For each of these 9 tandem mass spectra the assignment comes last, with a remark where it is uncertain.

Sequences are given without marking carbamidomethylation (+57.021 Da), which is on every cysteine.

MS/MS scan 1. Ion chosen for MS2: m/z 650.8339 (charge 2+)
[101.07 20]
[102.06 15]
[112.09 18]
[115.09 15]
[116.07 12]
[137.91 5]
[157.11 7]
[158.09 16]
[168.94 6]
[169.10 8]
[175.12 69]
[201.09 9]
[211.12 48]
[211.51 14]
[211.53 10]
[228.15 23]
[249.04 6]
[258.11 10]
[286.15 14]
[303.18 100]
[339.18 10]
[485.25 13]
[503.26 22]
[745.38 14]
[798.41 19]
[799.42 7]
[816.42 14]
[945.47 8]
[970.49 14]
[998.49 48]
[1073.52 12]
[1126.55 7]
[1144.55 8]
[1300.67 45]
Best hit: ARQEALEAEQR
Conf.: confident, 99%
Mods: none
Bonds covered: 7 of 10
From protein: Translation initiation factor IF-2 (infB, Q0K9B9)
Ion assignments: 175.12 y1, 303.18 y2, 503.26 y4, 745.38 y6, 816.42 y7, 945.47 y8, 1073.52 y9, 228.15 b2, 485.25 b4, 798.41 b7, 998.49 b9, 1126.55 b10, 157.11 y1-H2O, 158.09 y1-NH3, 286.15 y2-NH3, 211.12 b2-NH3, 339.18 b3-NH3, 970.49 a9, 201.09 internal EA, 258.11 internal QE, 101.07 immonium Q, 102.06 immonium E, 112.09 immonium R-NH3

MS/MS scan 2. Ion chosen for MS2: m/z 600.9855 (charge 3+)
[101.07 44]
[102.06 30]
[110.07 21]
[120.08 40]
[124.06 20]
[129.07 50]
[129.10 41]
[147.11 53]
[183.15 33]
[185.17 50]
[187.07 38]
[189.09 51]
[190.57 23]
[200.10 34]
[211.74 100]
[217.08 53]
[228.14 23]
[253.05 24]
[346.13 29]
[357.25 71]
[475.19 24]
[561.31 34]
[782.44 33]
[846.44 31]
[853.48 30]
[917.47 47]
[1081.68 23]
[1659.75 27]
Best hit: SEELAQLIAGEVGM(ox)PIK
Conf.: probable, 90%
Mods: oxidation on M14
Bonds covered: 7 of 16
From protein: Aldehyde dehydrogenase family protein (H16_A1919, Q0KAF1)
Ion assignments: 147.11 y1, 357.25 y3, 561.31 y5, 846.44 y8, 917.47 y9, 217.08 b2, 346.13 b3, 129.10 y1-H2O, 782.44 y8-CH4SO, 853.48 y9-CH4SO, 189.09 a2, 101.07 immonium Q, 102.06 immonium E

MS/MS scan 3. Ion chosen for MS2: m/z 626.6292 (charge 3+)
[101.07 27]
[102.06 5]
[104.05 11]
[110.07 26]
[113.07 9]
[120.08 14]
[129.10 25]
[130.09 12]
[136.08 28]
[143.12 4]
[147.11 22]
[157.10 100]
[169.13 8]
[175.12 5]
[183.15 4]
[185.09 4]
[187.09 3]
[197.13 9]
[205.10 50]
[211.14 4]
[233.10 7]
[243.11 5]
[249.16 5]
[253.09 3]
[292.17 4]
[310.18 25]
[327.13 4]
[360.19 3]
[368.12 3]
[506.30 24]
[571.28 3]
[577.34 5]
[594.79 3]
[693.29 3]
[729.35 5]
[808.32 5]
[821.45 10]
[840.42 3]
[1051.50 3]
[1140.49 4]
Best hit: TMQDTLHDDPFAPVYK
Conf.: confident, 99%
Mods: none
Bonds covered: 8 of 15
From protein: 3-hydroxyacyl-CoA dehydrogenase/enoyl-CoA hydratase family protein (H16_A0461, Q0KEG0)
Ion assignments: 147.11 y1, 310.18 y2, 506.30 y4, 577.34 y5, 821.45 y7, 1051.50 y9, 594.79 y10 2+, 233.10 b2, 129.10 y1-H2O, 130.09 y1-NH3, 292.17 y2-H2O, 205.10 a2, 169.13 internal PV-CO, 197.13 internal PV, 253.09 internal HD, 360.19 internal PVY, 368.12 internal HDD, 101.07 immonium Q, 104.05 immonium M, 110.07 immonium H, 120.08 immonium F, 136.08 immonium Y

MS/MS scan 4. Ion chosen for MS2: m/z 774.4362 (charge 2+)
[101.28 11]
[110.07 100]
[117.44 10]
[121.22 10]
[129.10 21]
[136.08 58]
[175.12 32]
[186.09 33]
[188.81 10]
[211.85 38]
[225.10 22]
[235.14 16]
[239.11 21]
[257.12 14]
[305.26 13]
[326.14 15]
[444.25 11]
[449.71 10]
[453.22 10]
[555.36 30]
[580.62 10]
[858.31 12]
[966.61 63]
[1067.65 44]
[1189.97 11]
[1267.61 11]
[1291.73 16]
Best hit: NAASHTGAALVPVLAR
Conf.: probable, 90%
Mods: none
Bonds covered: 6 of 15
From protein: UvrABC system protein A (uvrA2, Q0K0W6)
Ion assignments: 175.12 y1, 555.36 y5, 966.61 y10, 1067.65 y11, 1291.73 y13, 186.09 b2, 257.12 b3, 239.11 b3-H2O, 326.14 b4-H2O, 225.10 internal SH, 110.07 immonium H

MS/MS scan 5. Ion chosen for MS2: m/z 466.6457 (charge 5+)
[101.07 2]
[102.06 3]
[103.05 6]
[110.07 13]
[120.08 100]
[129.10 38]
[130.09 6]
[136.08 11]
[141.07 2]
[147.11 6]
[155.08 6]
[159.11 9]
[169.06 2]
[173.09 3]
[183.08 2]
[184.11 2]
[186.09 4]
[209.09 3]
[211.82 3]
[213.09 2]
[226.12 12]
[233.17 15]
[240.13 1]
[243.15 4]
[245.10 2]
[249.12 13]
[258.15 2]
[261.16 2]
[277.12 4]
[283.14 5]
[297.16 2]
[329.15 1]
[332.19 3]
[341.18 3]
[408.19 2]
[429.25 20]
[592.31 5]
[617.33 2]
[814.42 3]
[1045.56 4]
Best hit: IFEANKPM(ox)LSHPDKIYPGQK
Conf.: probable, 90%
Mods: oxidation on M8
Bonds covered: 6 of 19
From protein: Potassium binding protein Kbp (lysM, Q0KCT9)
Ion assignments: 147.11 y1, 332.19 y3, 429.25 y4, 592.31 y5, 1045.56 y9, 261.16 b2, 129.10 y1-H2O, 130.09 y1-NH3, 258.15 y2-NH3, 243.15 b2-H2O, 233.17 a2, 155.08 internal PG, 213.09 internal PD, 245.10 internal PM(ox), 249.12 internal FE-CO, 277.12 internal FE, 283.14 internal PGQ, 341.18 internal PDK, 617.33 internal PDKIY, 101.07 immonium Q, 102.06 immonium E, 110.07 immonium H, 120.08 immonium F, 136.08 immonium Y

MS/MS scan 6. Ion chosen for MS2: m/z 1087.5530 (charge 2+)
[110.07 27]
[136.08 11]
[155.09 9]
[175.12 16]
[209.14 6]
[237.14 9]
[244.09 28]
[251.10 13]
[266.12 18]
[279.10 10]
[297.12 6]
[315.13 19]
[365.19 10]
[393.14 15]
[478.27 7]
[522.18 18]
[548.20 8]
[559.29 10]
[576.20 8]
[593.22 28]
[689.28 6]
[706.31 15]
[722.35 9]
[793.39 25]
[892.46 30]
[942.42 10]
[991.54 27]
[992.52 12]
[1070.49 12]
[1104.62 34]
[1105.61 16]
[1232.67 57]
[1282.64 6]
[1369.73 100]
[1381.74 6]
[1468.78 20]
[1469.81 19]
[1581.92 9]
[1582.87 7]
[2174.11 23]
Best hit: DYNEALVHQIVVAYQANAR
Conf.: confident, 99%
Mods: none
Bonds covered: 14 of 18
From protein: Large ribosomal subunit protein uL4 (rplD, Q0K620)
Ion assignments: 175.12 y1, 559.29 y5, 722.35 y6, 793.39 y7, 892.46 y8, 991.54 y9, 1104.62 y10, 1232.67 y11, 1369.73 y12, 1468.78 y13, 1581.92 y14, 279.10 b2, 393.14 b3, 522.18 b4, 593.22 b5, 706.31 b6, 942.42 b8, 1070.49 b9, 1282.64 b11, 1381.74 b12, 576.20 b5-NH3, 689.28 b6-NH3, 251.10 a2, 2174.11 prec, 209.14 internal VH-CO, 237.14 internal VH, 244.09 internal NE, 266.12 internal HQ, 297.12 internal NEA-H2O, 315.13 internal NEA, 365.19 internal VHQ, 110.07 immonium H, 136.08 immonium Y

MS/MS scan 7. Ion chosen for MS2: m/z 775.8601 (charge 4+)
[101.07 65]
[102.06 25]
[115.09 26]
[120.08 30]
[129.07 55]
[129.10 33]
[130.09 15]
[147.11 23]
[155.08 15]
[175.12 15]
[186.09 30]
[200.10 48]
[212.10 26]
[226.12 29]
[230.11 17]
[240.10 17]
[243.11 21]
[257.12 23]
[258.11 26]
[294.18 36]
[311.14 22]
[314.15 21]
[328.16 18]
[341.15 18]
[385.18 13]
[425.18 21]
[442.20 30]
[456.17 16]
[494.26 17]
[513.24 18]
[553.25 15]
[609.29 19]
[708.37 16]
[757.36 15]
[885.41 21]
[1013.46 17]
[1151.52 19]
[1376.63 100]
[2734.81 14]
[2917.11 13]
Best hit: AGEGATAGAAAGAGAAGGQQAQPQDDNVVDAEFK
Conf.: probable, 90%
Mods: none
Bonds covered: 12 of 33
From protein: Chaperone protein DnaK (dnaK, Q0K757)
Ion assignments: 147.11 y1, 294.18 y2, 494.26 y4, 609.29 y5, 708.37 y6, 1151.52 y10, 1376.63 y12, 129.07 b2, 258.11 b3, 757.36 b10, 885.41 b12, 1013.46 b14, 129.10 y1-H2O, 130.09 y1-NH3, 240.10 b3-H2O, 101.07 a2, 230.11 a3, 186.09 internal GQ, 200.10 internal QA, 226.12 internal QP, 243.11 internal GGQ, 257.12 internal QQ, 314.15 internal GQQ, 328.16 internal QQA, 341.15 internal PQD, 102.06 immonium E, 120.08 immonium F

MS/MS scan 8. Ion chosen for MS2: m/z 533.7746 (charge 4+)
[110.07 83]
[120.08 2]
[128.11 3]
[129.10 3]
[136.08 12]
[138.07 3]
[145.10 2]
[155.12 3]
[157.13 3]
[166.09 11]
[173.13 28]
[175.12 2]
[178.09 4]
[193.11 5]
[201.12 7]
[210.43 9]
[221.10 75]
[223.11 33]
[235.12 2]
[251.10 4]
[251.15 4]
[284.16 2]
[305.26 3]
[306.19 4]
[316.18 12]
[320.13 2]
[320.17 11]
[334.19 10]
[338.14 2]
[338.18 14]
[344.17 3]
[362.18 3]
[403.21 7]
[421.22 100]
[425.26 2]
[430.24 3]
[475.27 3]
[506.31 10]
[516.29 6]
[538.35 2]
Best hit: SYSIATPPHEDGPIELHIR
Conf.: probable, 90%
Mods: none
Bonds covered: 5 of 18
From protein: 2-Polyprenylphenol hydroxylase (H16_A3024, Q0K7C2)
Ion assignments: 175.12 y1, 425.26 y3, 538.35 y4, 251.10 b2, 338.14 b3, 320.13 b3-H2O, 223.11 a2, 110.07 immonium H, 136.08 immonium Y

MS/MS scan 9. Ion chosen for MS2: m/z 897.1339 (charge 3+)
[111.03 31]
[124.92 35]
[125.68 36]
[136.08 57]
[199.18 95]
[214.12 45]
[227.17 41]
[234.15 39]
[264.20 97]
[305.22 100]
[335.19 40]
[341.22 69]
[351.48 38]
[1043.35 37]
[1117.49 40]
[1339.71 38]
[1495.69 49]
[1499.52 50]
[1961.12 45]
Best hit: IINVASIAGLAGNPPGSMETIAYNTSK
Conf.: possible, 60%
Ion assignments: 234.15 y2, 335.19 y3, 227.17 b2, 341.22 b3, 199.18 a2, 136.08 immonium Y

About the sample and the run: Origin (species): Cupriavidus necator H16. Promoter pull-down assays with crude protein extracts of a Ralstonia eutropha (Cupriavidus necator) H16-derived PHA copolymer-producing strain were used to find putative transcriptional regulators of the phasin gene phaP1 and the depolymerase genes phaZ3 and phaZ5. Extracts came from the growth phase (24 h, basal PHA) and the PHA-accumulation phase (72 h) on canola oil. Biotinylated promoter DNA on streptavidin magnetic beads pulled down proteins from French-press lysates. Eluates were separated by SDS-PAGE, then in-gel reduced, alkylated and trypsin-digested, and desalted on C18 StageTips. Analysis used a 50 cm C18 nanoLC column on a Q Exactive HF, DDA top10 HCD. enzyme=trypsin. The data come from Q Exactive HF. Charge deconvolution was applied to those fragments whose charge was readable.